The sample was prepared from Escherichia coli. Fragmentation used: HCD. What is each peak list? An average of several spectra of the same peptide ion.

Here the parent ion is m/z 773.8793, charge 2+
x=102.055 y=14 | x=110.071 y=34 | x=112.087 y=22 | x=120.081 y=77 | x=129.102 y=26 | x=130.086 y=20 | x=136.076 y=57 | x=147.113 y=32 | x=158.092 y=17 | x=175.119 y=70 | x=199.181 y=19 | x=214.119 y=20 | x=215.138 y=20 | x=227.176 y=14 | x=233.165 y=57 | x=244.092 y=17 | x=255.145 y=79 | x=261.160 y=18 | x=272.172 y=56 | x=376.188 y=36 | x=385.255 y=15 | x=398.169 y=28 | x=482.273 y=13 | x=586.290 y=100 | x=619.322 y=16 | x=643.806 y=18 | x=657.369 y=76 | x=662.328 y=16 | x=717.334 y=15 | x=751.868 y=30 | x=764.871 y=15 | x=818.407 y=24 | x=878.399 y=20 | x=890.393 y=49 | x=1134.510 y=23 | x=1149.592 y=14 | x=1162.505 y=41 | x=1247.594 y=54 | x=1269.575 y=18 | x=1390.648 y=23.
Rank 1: LFDYLTDTGNLPR with a sodium ion in place of a proton (+21.982 Da); the site is not settled - 99%
What each peak is: 112.087: Imm-R-NH3, 120.081: Imm-F, 136.076: Imm-Y, 158.092: y1-NH3, 175.119: y1, 215.138: int(LT), 233.165: a2, 255.145: y2-NH3, 261.160: b2, 272.172: y2, 385.255: y3, 398.169: b3, 482.273: y4-NH3, 643.806: y11++, 657.369: y6, 717.334: y12++, 764.871: parent-H2O++, 890.393: b7, 1134.510: a10, 1149.592: y10, 1162.505: b10, 1269.575: y11-NH3